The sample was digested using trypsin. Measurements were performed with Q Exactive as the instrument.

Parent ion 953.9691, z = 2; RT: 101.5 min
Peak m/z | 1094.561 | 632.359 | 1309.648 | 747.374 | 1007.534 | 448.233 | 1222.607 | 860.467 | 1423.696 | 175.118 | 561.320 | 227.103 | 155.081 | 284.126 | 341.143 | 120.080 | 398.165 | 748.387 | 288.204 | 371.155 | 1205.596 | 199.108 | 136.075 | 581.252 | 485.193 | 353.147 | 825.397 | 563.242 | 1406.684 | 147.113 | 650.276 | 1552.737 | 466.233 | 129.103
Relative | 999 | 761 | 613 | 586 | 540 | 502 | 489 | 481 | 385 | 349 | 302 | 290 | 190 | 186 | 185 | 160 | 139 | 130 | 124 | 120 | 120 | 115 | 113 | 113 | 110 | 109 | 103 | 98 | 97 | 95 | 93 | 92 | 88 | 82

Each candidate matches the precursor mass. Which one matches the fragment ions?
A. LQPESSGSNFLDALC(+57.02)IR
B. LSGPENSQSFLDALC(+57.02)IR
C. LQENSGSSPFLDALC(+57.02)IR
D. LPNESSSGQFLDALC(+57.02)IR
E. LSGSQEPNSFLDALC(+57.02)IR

B = LSGPENSQSFLDALC(+57.02)IR. Ion matches (b and y): 8 for A, 14 for B, 8 for C, 8 for D and 10 for E.

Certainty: high
Peak labels:
y9	1094.561
y5	632.359
y11	1309.648
y6	747.374
y8	1007.534
y3	448.233
y10	1222.607
y7	860.467
y12	1423.696
y1	175.118
y4	561.320
PE internal	227.103
GP internal	155.081
GPE internal	284.126
PEN internal	341.143
imm. F	120.080
GPEN internal	398.165
y2	288.204
SGPE internal	371.155
y10-NH3	1205.596
PE-CO internal	199.108
b6-NH3	581.252
y14^2	825.397
y12-NH3	1406.684
y13	1552.737
b5-H2O	466.233